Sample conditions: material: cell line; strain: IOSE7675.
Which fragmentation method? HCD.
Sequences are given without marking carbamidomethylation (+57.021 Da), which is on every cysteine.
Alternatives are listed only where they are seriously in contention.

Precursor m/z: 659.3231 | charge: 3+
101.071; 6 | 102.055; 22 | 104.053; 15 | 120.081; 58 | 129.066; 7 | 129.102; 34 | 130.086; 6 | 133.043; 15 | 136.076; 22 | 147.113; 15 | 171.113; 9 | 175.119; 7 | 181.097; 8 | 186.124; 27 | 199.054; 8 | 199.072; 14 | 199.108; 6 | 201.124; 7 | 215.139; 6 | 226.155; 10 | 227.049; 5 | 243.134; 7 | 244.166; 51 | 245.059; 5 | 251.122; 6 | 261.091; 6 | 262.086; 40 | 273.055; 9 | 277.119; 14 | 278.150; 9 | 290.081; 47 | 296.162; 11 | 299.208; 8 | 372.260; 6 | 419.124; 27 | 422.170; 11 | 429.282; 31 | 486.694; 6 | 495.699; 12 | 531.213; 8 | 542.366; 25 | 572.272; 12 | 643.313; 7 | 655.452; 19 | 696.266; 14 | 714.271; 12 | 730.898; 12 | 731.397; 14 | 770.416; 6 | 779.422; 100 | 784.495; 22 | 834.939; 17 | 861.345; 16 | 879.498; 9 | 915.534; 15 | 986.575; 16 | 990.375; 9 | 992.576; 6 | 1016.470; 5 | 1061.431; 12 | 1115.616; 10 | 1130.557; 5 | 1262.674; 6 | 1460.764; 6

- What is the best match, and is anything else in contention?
  CEEPPTFEAMELIGKPK
Confidence in the match: secure, 99%

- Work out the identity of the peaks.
  102.055  imm(E)
104.053  imm(M)
120.081  imm(F)
129.102  y(1)-H2O
130.086  y(1)-NH3
133.043  a(1)
147.113  y(1)
171.113  int(IG)
181.097  int(PT-H2O)
186.124  int(GK)
199.108  int(PT)
215.139  int(EL-CO)
226.155  y(2)-H2O
243.134  int(EL)
244.166  y(2)
261.091  int(ME)
262.086  a(2)
277.119  int(FE)
278.150  int(PPT-H2O)
290.081  b(2)
296.162  int(PPT)
299.208  int(IGK)
372.260  y(3)
419.124  b(3)
429.282  y(4)
542.366  y(5)
572.272  int(PPTFE)
643.313  int(PPTFEA)
655.452  y(6)
696.266  b(6)-H2O
714.271  b(6)
730.898  y(13)++
731.397  y(13)++ M+1
770.416  y(14)-H2O++
779.422  y(14)++
784.495  y(7)
834.939  y(15)-H2O++
861.345  b(7)
915.534  y(8)
986.575  y(9)
1061.431  b(9)
1115.616  y(10)
1262.674  y(11)

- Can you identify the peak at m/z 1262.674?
  The peak at m/z 1262.674 belongs to y(11), i.e. the last 11 residues (FEAMELIGKPK), charge 1+.